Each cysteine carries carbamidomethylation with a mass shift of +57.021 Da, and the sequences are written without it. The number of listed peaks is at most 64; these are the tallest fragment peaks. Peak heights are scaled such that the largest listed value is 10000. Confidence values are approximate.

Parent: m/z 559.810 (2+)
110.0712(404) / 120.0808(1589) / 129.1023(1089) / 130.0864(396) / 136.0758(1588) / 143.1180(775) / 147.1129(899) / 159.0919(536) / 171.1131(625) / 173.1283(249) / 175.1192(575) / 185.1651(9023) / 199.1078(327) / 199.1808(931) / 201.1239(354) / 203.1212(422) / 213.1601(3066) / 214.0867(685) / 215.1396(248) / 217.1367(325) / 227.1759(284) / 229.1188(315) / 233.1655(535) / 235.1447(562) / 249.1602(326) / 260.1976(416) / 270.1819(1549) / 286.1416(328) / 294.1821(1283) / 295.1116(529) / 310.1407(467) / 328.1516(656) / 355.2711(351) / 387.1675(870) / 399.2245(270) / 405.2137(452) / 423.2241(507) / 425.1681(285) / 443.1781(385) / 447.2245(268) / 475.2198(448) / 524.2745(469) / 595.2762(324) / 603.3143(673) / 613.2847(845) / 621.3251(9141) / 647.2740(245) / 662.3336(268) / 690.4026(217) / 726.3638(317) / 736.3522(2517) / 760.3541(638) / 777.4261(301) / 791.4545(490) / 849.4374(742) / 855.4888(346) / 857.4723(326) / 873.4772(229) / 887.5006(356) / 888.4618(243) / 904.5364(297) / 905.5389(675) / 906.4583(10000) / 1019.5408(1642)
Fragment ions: 147.1129 y1 +K | 294.1821 y2 +F | 423.2241 y3 +E | 524.2745 y4 +T | 621.3251 y5 +P | 736.3522 y6 +D | 849.4374 y7 +I | 906.4583 y8 +G | 1019.5408 y9 +L | 213.1601 b2 +VL | 270.1819 b3 +G | 129.1023 y1-18 | 130.0864 y1-17 | 405.2137 y3-18 | 603.3143 y5-18 | 185.1651 a2 | 143.1180 int. LG-28 | 171.1131 int. LG | 199.1078 int. PT | 201.1239 int. ID-28 | 229.1188 int. ID | 286.1416 int. GID | 310.1407 int. PTE-18 | 328.1516 int. PTE | 399.2245 int. LGID | 443.1781 int. DPTE | 475.2198 int. PTEF | 120.0808 imm(F)
Ranking:
1) VLGIDPTEFK (confident, 99%)
Mods: none; Chemical formula: C52H83N11O16; Monoisotopic mass: 1117.6019 Da

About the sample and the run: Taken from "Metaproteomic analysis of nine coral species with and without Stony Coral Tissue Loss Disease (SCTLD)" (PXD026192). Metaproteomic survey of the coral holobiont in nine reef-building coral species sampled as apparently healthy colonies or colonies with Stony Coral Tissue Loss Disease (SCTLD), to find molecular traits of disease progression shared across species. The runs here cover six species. Sample details: organism: Meandrina meandrites; material: coral nubbin (tissue with skeleton). The proteins had been digested by trypsin. The data come from Orbitrap Fusion Lumos.